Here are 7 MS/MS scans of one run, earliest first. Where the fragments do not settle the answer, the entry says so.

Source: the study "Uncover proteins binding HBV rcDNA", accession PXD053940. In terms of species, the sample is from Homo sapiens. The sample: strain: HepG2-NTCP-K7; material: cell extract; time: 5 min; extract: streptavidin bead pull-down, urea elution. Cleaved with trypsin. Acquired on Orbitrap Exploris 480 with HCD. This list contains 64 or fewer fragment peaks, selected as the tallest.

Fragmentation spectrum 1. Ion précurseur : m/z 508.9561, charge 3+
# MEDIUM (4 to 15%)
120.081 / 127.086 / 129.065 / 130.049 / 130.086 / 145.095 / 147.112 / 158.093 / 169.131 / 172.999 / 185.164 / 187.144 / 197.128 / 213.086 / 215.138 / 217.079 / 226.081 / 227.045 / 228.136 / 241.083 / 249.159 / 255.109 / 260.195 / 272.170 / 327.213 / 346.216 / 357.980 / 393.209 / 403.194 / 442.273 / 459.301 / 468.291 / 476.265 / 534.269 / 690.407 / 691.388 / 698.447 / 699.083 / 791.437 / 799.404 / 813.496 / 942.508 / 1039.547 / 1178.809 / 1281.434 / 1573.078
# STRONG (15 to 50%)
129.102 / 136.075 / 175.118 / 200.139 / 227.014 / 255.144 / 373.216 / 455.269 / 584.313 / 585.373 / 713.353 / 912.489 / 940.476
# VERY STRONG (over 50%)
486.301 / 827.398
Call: (+57.02)-RLQEENLVITPR
How sure: 70%
Neutral mass: 1523.846 Da
Peak assignments: {"175.118": "y1", "272.170": "y2", "373.216": "y3", "486.301": "y4", "585.373": "y5", "698.447": "y6", "327.213": "b2", "455.269": "b3", "228.136": "b3(2+)", "584.313": "b4", "713.353": "b5", "827.398": "b6", "940.476": "b7", "1039.547": "b8", "158.093": "y1-17", "255.144": "y2-17", "468.291": "y4-18", "799.404": "a6", "912.489": "a7", "187.144": "internal IT-28", "197.128": "internal IT-18", "215.138": "internal IT"}

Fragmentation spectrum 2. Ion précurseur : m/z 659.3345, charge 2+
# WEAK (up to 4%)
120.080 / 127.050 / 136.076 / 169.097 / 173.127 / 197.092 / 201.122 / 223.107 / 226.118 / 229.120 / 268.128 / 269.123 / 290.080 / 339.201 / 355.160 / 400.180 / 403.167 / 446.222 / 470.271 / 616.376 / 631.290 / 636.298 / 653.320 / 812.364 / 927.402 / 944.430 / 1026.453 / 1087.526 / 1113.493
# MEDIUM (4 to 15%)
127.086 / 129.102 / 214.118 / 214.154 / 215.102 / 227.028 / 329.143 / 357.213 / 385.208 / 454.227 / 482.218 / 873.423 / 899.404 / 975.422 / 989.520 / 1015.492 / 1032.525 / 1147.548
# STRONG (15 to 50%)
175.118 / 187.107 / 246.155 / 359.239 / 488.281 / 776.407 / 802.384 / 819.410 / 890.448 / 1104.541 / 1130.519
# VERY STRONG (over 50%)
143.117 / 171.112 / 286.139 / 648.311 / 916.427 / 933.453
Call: GLDVNK(+43.01)C(+57.02)EIAR
How sure: 90%
Mass error: +2.9 ppm | Species: Homo sapiens | Neutral mass: 1316.654 Da
Peak assignments: {"175.118": "y1", "246.155": "y2", "359.239": "y3", "488.281": "y4", "648.311": "y5", "819.410": "y6", "933.453": "y7", "1032.525": "y8", "1147.548": "y9", "171.112": "b2", "286.139": "b3", "385.208": "b4", "470.271": "y4-18", "631.290": "y5-17", "802.384": "y6-17", "916.427": "y7-17", "1015.492": "y8-17", "1130.519": "y9-17", "268.128": "b3-18", "482.218": "b5-17", "653.320": "b6-17", "812.364": "b7-18", "143.117": "a2", "357.213": "a4", "187.107": "internal DV-28", "201.122": "internal LD-28", "214.118": "internal VN", "215.102": "internal DV", "229.120": "internal LD", "290.080": "internal C(+57.02)E", "329.143": "internal DVN", "403.167": "internal C(+57.02)EI"}

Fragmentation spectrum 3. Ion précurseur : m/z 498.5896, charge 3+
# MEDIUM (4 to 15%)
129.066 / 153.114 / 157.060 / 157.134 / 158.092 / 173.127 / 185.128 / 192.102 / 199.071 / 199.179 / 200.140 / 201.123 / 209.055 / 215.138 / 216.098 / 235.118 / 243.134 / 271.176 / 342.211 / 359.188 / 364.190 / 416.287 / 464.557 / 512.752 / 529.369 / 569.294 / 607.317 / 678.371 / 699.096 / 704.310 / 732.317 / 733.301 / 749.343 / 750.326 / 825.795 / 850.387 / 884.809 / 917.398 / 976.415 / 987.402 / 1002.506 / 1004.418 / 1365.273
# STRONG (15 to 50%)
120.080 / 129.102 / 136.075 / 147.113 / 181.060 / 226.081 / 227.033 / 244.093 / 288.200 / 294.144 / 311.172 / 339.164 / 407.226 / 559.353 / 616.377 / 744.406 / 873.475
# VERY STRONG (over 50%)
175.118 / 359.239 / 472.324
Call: ENLLEEQGSIALR plus a sodium ion in place of a proton (+21.982 Da), site not determined
How sure: 90%
Species: Homo sapiens | Neutral mass: 1492.747 Da
Peak assignments: {"175.118": "y1", "288.200": "y2", "359.239": "y3", "472.324": "y4", "559.353": "y5", "616.377": "y6", "873.475": "y8", "512.752": "y9(2+)", "569.294": "y10(2+)", "244.093": "b2", "750.326": "b6", "158.092": "y1-17", "271.176": "y2-17", "342.211": "y3-17", "226.081": "b2-18", "339.164": "b3-18", "732.317": "b6-18", "733.301": "b6-17", "917.398": "b8-18", "1004.418": "b9-18", "216.098": "a2", "157.134": "internal IA-28", "173.127": "internal SI-28", "185.128": "internal IA", "201.123": "internal SI"}

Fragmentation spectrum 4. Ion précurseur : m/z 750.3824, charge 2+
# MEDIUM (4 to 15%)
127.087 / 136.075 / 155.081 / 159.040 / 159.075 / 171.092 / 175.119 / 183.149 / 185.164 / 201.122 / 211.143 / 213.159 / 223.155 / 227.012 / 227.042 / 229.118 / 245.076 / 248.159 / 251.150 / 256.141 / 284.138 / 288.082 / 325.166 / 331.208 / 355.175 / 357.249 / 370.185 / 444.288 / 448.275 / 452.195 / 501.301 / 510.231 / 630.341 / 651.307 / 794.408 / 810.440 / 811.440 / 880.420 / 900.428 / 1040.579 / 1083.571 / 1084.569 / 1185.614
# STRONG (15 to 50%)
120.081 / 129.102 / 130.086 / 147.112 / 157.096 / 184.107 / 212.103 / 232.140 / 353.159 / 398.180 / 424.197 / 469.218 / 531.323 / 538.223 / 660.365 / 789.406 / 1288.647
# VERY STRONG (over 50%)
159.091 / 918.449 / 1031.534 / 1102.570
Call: (+57.02)-GPWALEEESLVGR
How sure: 35%
Neutral mass: 1498.750 Da
Peak assignments: {"175.119": "y1", "232.140": "y2", "331.208": "y3", "444.288": "y4", "531.323": "y5", "660.365": "y6", "789.406": "y7", "918.449": "y8", "1031.534": "y9", "1102.570": "y10", "1288.647": "y11", "212.103": "b2", "398.180": "b3", "469.218": "b4", "1084.569": "y10-18", "184.107": "a2", "370.185": "a3", "129.102": "internal VG-28", "157.096": "internal VG", "185.164": "internal LV-28", "201.122": "internal SL", "213.159": "internal LV", "284.138": "internal PW", "355.175": "internal PWA", "159.091": "imm(W)"}

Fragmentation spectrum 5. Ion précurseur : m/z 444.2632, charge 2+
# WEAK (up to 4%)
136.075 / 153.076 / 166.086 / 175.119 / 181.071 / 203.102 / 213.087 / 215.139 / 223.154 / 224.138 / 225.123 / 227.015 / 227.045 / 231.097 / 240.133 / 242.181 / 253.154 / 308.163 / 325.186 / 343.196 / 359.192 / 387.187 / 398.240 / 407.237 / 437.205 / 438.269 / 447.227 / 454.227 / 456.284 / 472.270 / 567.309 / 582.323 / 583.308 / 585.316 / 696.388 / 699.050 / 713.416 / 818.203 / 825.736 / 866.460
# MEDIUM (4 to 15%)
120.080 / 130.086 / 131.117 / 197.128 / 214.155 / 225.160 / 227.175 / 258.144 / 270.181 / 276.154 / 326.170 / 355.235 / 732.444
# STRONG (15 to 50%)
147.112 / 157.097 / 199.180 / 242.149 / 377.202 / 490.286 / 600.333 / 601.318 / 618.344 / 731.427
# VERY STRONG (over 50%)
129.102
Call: (+43.01)-LLQLTEK
How sure: 90%
Mass error: -0.6 ppm | Neutral mass: 886.512 Da
Peak assignments: {"147.112": "y1", "276.154": "y2", "377.202": "y3", "490.286": "y4", "618.344": "y5", "731.427": "y6", "157.097": "b1", "270.181": "b2", "398.240": "b3", "130.086": "y1-17", "258.144": "y2-18", "359.192": "y3-18", "600.333": "y5-18", "601.318": "y5-17", "713.416": "y6-18", "129.102": "a1", "197.128": "internal LT-18", "203.102": "internal TE-28", "213.087": "internal TE-18", "214.155": "internal LQ-28", "215.139": "internal LT", "231.097": "internal TE", "242.149": "internal LQ", "325.186": "internal QLT-18", "343.196": "internal QLT", "355.235": "internal LQL", "456.284": "internal LQLT"}

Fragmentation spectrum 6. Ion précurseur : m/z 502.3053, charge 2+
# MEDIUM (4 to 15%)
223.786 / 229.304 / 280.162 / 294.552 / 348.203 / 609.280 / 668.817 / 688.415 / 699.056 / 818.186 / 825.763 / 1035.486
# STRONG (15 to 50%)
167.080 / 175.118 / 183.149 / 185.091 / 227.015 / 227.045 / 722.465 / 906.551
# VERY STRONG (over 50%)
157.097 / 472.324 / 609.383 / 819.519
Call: PSPLHALLR
How sure: 99%
Mass error: -1.4 ppm | Species: Homo sapiens | Neutral mass: 1002.596 Da | Peptide ends: one end was not made by the enzyme
Peak assignments: {"175.118": "y1", "472.324": "y4", "609.383": "y5", "722.465": "y6", "819.519": "y7", "906.551": "y8", "185.091": "b2", "167.080": "b2-18", "157.097": "a2", "348.203": "internal PLH"}

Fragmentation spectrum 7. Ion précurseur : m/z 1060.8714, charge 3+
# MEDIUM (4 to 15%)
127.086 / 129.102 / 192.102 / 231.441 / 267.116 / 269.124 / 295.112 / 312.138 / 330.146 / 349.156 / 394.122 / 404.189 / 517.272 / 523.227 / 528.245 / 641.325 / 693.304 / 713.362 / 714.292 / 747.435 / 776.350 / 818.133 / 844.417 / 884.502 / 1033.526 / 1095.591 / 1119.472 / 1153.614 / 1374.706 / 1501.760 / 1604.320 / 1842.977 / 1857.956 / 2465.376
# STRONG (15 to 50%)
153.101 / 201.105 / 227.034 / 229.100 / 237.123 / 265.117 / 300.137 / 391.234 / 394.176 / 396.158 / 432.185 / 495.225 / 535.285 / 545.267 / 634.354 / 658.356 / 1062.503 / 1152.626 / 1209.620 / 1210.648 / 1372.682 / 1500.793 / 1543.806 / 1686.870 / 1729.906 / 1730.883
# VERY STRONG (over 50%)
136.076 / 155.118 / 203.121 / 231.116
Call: VMYTPMAPGNYLISVK(+43.01)YGGPNHIVGSPFK
How sure: 75%
Neutral mass: 3179.592 Da
Peak assignments: {"391.234": "y3", "535.285": "y5", "634.354": "y6", "747.435": "y7", "884.502": "y8", "1095.591": "y10", "1152.626": "y11", "1209.620": "y12", "1372.682": "y13", "1543.806": "y14", "1729.906": "y16", "1842.977": "y17", "231.116": "b2", "394.176": "b3", "495.225": "b4", "129.102": "y1-18", "517.272": "y5-18", "776.350": "b7-18", "203.121": "a2", "201.105": "internal PM-28", "229.100": "internal PM", "237.123": "internal YT-28", "265.117": "internal YT", "267.116": "internal MY-28", "269.124": "internal PGN", "295.112": "internal MY", "300.137": "internal PMA", "312.138": "internal TPM-18", "330.146": "internal TPM", "396.158": "internal MYT", "432.185": "internal PGNY", "545.267": "internal PGNYL", "658.356": "internal PGNYLI", "136.076": "imm(Y)"}